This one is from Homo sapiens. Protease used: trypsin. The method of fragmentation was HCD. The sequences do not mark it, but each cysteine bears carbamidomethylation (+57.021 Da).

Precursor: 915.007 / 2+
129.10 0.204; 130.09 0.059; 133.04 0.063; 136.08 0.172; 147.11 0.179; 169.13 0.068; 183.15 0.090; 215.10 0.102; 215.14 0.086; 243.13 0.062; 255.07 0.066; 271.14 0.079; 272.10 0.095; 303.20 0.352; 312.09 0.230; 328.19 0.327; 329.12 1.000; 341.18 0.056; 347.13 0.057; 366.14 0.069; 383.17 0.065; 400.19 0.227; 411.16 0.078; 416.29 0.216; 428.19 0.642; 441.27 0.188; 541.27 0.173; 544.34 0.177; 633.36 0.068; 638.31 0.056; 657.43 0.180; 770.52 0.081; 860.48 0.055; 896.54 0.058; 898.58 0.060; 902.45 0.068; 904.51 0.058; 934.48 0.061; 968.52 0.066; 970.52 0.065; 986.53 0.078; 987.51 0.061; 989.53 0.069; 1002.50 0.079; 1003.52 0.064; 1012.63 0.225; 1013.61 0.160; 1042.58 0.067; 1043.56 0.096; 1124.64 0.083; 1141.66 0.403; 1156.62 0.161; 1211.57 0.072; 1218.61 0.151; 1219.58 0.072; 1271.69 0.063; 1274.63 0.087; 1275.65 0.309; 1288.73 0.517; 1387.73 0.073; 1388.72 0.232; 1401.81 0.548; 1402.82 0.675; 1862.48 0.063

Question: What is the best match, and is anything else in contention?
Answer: (carb)-NNGVLFENQLLQIGVK (confidence 90%)

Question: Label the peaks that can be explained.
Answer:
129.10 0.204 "y1-18"; 130.09 0.059 "y1-17"; 133.04 0.063 "none"; 136.08 0.172 "none"; 147.11 0.179 "y1"; 169.13 0.068 "none"; 183.15 0.090 "none"; 215.10 0.102 "none"; 215.14 0.086 "none"; 243.13 0.062 "none"; 255.07 0.066 "b2-17"; 271.14 0.079 "internal NGV"; 272.10 0.095 "b2"; 303.20 0.352 "y3"; 312.09 0.230 "b3-17"; 328.19 0.327 "none"; 329.12 1.000 "b3"; 341.18 0.056 "none"; 347.13 0.057 "none"; 366.14 0.069 "none"; 383.17 0.065 "none"; 400.19 0.227 "a4"; 411.16 0.078 "b4-17"; 416.29 0.216 "y4"; 428.19 0.642 "b4"; 441.27 0.188 "none"; 541.27 0.173 "b5"; 544.34 0.177 "y5"; 633.36 0.068 "none"; 638.31 0.056 "none"; 657.43 0.180 "y6"; 770.52 0.081 "y7"; 860.48 0.055 "none"; 896.54 0.058 "none"; 898.58 0.060 "y8"; 902.45 0.068 "none"; 904.51 0.058 "none"; 934.48 0.061 "none"; 968.52 0.066 "none"; 970.52 0.065 "none"; 986.53 0.078 "none"; 987.51 0.061 "none"; 989.53 0.069 "none"; 1002.50 0.079 "none"; 1003.52 0.064 "none"; 1012.63 0.225 "none"; 1013.61 0.160 "none"; 1042.58 0.067 "none"; 1043.56 0.096 "none"; 1124.64 0.083 "none"; 1141.66 0.403 "y10"; 1156.62 0.161 "none"; 1211.57 0.072 "none"; 1218.61 0.151 "none"; 1219.58 0.072 "none"; 1271.69 0.063 "y11-17"; 1274.63 0.087 "none"; 1275.65 0.309 "none"; 1288.73 0.517 "y11"; 1387.73 0.073 "none"; 1388.72 0.232 "none"; 1401.81 0.548 "y12"; 1402.82 0.675 "y12 isotope"; 1862.48 0.063 "none"

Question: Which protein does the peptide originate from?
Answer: AP-2 complex subunit alpha-1 (AP2A1, O95782), residues 751 to 766.

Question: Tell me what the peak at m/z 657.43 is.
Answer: m/z 657.43 is assigned as y6, that is, the last 6 residues (LQIGVK), charge 1+.

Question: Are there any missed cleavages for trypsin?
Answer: No missed sites.

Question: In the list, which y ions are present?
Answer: y1, y3, y4, y5, y6, y7, y8, y10, y11 and y12.